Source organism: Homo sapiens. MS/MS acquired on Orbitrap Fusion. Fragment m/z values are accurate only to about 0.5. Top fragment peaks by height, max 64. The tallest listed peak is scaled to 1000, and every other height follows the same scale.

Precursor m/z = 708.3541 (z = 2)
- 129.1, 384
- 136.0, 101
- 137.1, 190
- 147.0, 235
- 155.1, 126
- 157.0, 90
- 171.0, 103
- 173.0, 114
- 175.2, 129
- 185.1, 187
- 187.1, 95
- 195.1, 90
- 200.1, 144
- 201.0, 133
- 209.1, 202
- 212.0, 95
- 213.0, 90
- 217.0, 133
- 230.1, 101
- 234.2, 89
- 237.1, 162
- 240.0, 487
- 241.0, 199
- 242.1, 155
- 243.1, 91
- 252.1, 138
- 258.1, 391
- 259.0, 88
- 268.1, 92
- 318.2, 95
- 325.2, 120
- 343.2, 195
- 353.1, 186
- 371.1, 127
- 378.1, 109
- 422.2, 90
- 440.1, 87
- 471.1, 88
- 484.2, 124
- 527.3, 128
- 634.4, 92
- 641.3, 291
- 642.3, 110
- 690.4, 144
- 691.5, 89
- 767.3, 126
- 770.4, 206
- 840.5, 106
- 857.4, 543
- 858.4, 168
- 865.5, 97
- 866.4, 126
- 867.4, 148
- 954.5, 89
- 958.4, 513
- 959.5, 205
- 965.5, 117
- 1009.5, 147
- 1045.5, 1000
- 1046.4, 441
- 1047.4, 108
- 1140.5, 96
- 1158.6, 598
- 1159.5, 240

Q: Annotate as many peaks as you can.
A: {"y1": 185.1, "y5": 527.3, "y6": 641.3, "y7": 770.4, "y8": 857.4, "y9": 958.4, "y10": 1045.5, "y11": 1158.6, "b2": 258.1, "b3": 371.1, "y3-18": 325.2, "y11-18": 1140.5, "b2-18": 240.0, "b3-18": 353.1, "b4-18": 440.1, "a2": 230.1, "y3 or a3": 343.2, "y6 13C": 642.3, "y8 13C": 858.4, "y9 13C": 959.5, "y10 13C": 1046.4, "y11 13C": 1159.5}

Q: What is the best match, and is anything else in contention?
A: EQLSTSENALTGR[Label:13C(6)15N(4)], very high, 99%

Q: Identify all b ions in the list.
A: b2 and b3.

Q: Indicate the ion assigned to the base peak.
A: The peak at m/z 1045.5 comes from y10, that is, the last 10 residues (STSENALTGR), charge 1+.

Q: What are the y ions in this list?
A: y1, y5, y6, y7, y8, y9, y10 and y11.